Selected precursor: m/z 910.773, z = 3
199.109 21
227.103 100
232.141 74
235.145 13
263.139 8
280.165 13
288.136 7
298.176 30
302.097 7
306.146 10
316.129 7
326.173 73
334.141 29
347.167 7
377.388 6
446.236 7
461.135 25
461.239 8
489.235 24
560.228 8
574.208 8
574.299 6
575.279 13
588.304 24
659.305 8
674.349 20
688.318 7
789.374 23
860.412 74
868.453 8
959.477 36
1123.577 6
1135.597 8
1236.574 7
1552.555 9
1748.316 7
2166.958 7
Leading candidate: [Formyl]-GTFPEVYVPTVFENYVADVEVDGR
Match probability: 0.80
Close rivals: GT[Formyl]FPEVYVPTVFENYVADVEVDGR - 0.05; something else - 0.15
The site of the modification is ambiguous.
Protein: RHO1 protein (SMACR_06239, A0A8S8ZPP4) | Residues: 29-52 | Protein's organism: Sordaria macrospora
Marked peaks, taking the likeliest candidate: 199.109 [internal-PT] | 227.103 [internal-PE] | 232.141 [y_2] | 235.145 [internal-VY-CO] | 263.139 [internal-VY] | 280.165 [internal-VPT-H2O] | 298.176 [internal-VPT] | 306.146 [a_3] | 316.129 [b_3-H2O] | 326.173 [internal-PEV] | 334.141 [b_3] | 347.167 [y_3] | 446.236 [y_4] | 461.239 [internal-YVPT] | 489.235 [internal-PEVY] | 560.228 [b_5] | 575.279 [y_5] | 588.304 [internal-PEVYV] | 659.305 [b_6] | 674.349 [y_6] | 789.374 [y_7] | 860.412 [y_8] | 959.477 [y_9] | 1236.574 [y_11]

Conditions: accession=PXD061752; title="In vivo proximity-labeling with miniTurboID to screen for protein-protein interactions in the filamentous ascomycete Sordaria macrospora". The material is from Sordaria macrospora. Proximity labeling (BioID) with a smaller miniTurboID biotin ligase was tested in the filamentous fungus Sordaria macrospora, using the STRIPAK interactor SCI1 as bait. Strains expressing SCI1-TurboID, SCI1-miniTurboID (complementing a sci1 deletion) or free TurboID (control) were grown in three biological replicates, and biotinylated proteins were enriched and identified by label-free LC-MS. Sample conditions: material: mycelium, biotin affinity-enriched proteins; medium: Biomalt maize medium. Digestion: trypsin. Recorded on Q Exactive HF. Note that fragments of known charge are reported as if singly charged.